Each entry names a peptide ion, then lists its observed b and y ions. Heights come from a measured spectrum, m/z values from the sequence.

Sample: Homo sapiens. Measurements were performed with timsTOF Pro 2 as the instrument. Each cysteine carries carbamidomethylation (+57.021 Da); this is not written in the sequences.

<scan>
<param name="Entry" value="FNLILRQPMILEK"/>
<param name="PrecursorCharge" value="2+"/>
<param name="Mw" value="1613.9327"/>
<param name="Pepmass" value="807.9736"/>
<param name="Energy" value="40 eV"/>
<masses>389.2395 633.3640 276.1554 1127.6605 885.5305 502.3235 730.4167 601.3708 1353.8286 1113.6238 375.2027 262.1186 757.4719 488.2867 1468.8345 1226.7078 1014.5765 858.4753 1240.7446 1339.7919</masses>
<heights>999 934 819 674 624 595 564 515 495 490 485 450 385 360 350 340 295 260 220 195</heights>
<assignment>"y3" "y5" "y2" "y9" "b7" "y4" "y6" "b5" "y11" "b9" "b3" "b2" "b6" "b4" "b12" "b10" "y8" "y7" "y10" "b11"</assignment>
</scan>

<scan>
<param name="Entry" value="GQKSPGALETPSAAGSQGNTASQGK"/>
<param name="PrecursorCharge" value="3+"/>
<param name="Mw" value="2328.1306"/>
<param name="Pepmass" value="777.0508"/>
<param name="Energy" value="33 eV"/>
<masses>999.4798 680.8262 969.5000 553.2653 612.8146 1263.5924 648.3331 419.2249 705.3526 626.3256 852.4134 517.7467 577.2960 731.3500 868.4523 401.2143 977.4647 1105.5232 890.4326 1295.6591 1034.4861 1360.6451 762.3741 1224.6219 739.4097 1590.7355 485.2536 332.1928 1461.6929 1176.5603 1072.5326 676.8439</masses>
<heights>999 934 908 895 804 700 688 681 642 597 558 532 532 506 500 441 428 415 409 402 396 389 357 357 344 344 298 285 214 156 78 71</heights>
<assignment>"b22++" "y15++" "b10" "y12++" "b13++" "y14" "b14++" "y4" "y7" "b7" "y18++" "y11++" "b12++" "y16++" "b9" "b4" "y10" "y12" "y9" "b14" "y11" "y15" "y8" "b13" "b8" "y17" "b10++" "y3" "y16" "y13" "y23++" "b15++"</assignment>
</scan>

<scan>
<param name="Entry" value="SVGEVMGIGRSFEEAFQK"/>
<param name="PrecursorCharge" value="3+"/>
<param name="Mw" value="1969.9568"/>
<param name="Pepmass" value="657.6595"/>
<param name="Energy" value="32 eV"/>
<masses>892.9354 493.7580 799.9034 751.3621 775.3694 684.8489 373.1718 275.1714 656.3383 864.4247 422.2398 773.3862 599.7962 622.3195 750.3692 493.2769 985.4625 898.4305 1198.5851 1349.6519</masses>
<heights>999 473 424 421 410 388 366 358 355 347 325 292 272 250 190 187 179 160 85 28</heights>
<assignment>"y16++" "b10++" "y14++" "y6" "b15++" "y12++" "b4" "y2" "y11++" "y15++" "y3" "b8" "y10++" "y5" "y13++" "y4" "y8" "y7" "y10" "b13"</assignment>
</scan>

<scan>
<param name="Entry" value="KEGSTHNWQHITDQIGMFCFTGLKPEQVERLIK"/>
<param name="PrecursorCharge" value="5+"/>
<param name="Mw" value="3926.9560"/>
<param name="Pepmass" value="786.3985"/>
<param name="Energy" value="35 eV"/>
<masses>755.9512 909.5007 620.3746 705.4274 916.9374 1239.7419 829.4854 1055.9918 831.8846 1133.6079 556.3271 888.4266 940.4272 767.8553 982.4576 983.0350 1077.0659 1255.1508 470.7172 1048.5552 1111.6470 659.8180 676.9166 1068.4857 1014.5942</masses>
<heights>999 753 704 699 664 635 566 551 541 541 502 487 438 428 428 428 428 418 409 404 394 369 325 315 236</heights>
<assignment>"y13++" "y15++" "y10++" "y12++" "b16++" "y10" "y14++" "b18++" "b14++" "y19++" "y9++" "b15++" "b8" "b13++" "b17++" "y16++" "y18++" "y21++" "b8++" "y17++" "y9" "b11++" "y11++" "b9" "y8"</assignment>
</scan>

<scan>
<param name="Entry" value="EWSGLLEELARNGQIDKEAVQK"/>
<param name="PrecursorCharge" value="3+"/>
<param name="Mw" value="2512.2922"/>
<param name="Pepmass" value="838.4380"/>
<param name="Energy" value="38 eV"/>
<masses>1099.5924 316.1292 1056.0764 351.7109 642.8328 558.3064 817.4414 728.8970 403.1612 848.9363 971.0236 699.8542 686.3508 1192.6321 693.3784 930.5255 460.1827 1027.5657 1128.5571 1057.5200 1120.0713 849.9603 914.4816 1696.8654 1229.6484 944.4360 702.4145 465.7664 1070.5371 1184.1006</masses>
<heights>999 844 729 652 642 627 618 589 560 550 540 507 497 488 468 449 430 410 391 357 338 333 309 304 285 270 236 222 179 179</heights>
<assignment>"y20++" "b2" "y19++" "y6++" "b11++" "y10++" "y7" "y13++" "b3" "b15++" "y17++" "b12++" "b6" "y21++" "y12++" "y8" "b4" "y18++" "b10" "b9" "b20++" "y15++" "y16++" "b15" "y11" "b8" "y6" "y8++" "b19++" "b21++"</assignment>
</scan>

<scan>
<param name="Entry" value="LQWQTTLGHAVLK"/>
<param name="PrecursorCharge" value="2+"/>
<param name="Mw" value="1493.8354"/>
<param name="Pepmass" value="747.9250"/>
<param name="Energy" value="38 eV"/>
<masses>242.1499 939.5622 260.1969 1253.7001 359.2653 838.5145 871.4672 567.3613 737.4669 1235.6531 1067.6207 657.3355 428.2292 1136.5847 1065.5476 758.3832 624.3828 430.3024 556.2878</masses>
<heights>999 707 505 479 382 326 322 284 270 262 247 217 210 195 138 116 94 90 34</heights>
<assignment>"b2" "y9" "y2" "y11" "y3" "y8" "b7" "y5" "y7" "b11" "y10" "b5" "b3" "b10" "b9" "b6" "y6" "y4" "b4"</assignment>
</scan>

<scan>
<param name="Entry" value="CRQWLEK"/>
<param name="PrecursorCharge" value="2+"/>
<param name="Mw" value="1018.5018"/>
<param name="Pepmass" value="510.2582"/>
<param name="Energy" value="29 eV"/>
<masses>445.1976 389.2395 631.2769 873.4036 703.3774 744.3610</masses>
<heights>999 809 576 481 474 299</heights>
<assignment>"b3" "y3" "b4" "b6" "y5" "b5"</assignment>
</scan>

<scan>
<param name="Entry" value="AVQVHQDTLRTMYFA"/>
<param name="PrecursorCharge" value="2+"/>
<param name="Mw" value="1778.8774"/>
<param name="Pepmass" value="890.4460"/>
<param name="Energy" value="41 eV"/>
<masses>1002.5077 1249.6648 398.2398 1245.5933 299.1714 1382.6521 535.2987 1117.5347 778.3842 663.3573 788.3760 400.1867 901.4600</masses>
<heights>999 975 878 846 838 814 637 596 524 500 467 427 242</heights>
<assignment>"y8" "b11" "b4" "y10" "b3" "y11" "b5" "y9" "b7" "b6" "y6" "y3" "y7"</assignment>
</scan>

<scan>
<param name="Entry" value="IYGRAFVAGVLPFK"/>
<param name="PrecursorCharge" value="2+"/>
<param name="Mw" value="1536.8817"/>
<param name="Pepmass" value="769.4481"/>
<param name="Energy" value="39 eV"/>
<masses>391.2340 1147.6622 935.5098 660.4079 504.3181 1034.5781 708.3828 294.1812 731.4451 1261.7416 830.5134 1244.7150 977.5818</masses>
<heights>999 349 323 300 269 269 263 254 202 188 150 147 61</heights>
<assignment>"y3" "b11" "b9" "y6" "y4" "b10" "b6" "y2" "y7" "y12" "y8" "b12" "y9"</assignment>
</scan>

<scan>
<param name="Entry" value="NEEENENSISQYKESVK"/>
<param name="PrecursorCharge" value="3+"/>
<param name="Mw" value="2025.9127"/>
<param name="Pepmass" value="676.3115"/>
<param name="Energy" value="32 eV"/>
<masses>641.8355 827.8996 763.3783 956.9421 484.7560 541.2980 502.1780 244.0928 706.3568 968.5048 616.2209 373.1354 753.4141 745.2635 1282.6637 881.4727 584.8140 892.4209 1168.6208</masses>
<heights>999 679 626 583 469 464 447 408 368 368 364 298 272 241 237 215 202 114 39</heights>
<assignment>"y11++" "y14++" "y13++" "y16++" "y8++" "y9++" "b4" "b2" "y12++" "y8" "b5" "b3" "y6" "b6" "y11" "y7" "y10++" "y15++" "y10"</assignment>
</scan>

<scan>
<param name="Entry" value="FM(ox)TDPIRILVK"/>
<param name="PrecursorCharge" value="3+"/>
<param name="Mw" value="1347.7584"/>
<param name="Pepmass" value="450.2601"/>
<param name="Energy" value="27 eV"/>
<masses>419.7973 477.3108 495.7575 246.1812 527.8346 953.6143 439.2155 601.3523 628.4504 472.3493 295.1111 359.2653 741.5345 511.1857 838.5873 1103.5918</masses>
<heights>999 892 582 548 519 451 446 432 402 378 364 340 218 213 170 131</heights>
<assignment>"y7++" "y8++" "b8++" "y2" "y9++" "y8" "b7++" "y10++" "y5" "y4" "b2" "y3" "y6" "b4" "y7" "b9"</assignment>
</scan>